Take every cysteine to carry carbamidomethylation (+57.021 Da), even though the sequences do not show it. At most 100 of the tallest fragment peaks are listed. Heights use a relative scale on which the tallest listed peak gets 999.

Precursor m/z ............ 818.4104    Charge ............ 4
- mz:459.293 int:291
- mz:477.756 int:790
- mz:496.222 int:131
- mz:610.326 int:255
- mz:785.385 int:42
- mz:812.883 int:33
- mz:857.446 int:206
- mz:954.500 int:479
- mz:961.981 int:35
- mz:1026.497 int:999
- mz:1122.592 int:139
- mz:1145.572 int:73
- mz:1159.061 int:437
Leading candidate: KGPYLFYDAQASDRPVNEPPAPPWDPSKK (prob. 0.60); or none of these (prob. 0.40)
Neutral mass: 3269.612 Da
Interpreted peaks:
y4+: 459.293
y8++: 477.756
internal PPWD: 496.222
y11++: 610.326
y7+: 857.446
y8+: 954.500
b17++: 961.981
b18++: 1026.497
y10+: 1122.592
b21++: 1159.061

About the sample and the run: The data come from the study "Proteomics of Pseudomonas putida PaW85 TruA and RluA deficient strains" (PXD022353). The analysed material came from Pseudomonas putida KT2440. Sample details: strain: PaW85 (KT2440 isogenic); material: whole cells; genotype: truA deletion; medium: M9 glucose + casamino acids; time: mid-log phase. Cleaved with trypsin. The peptides were measured on LTQ Orbitrap XL.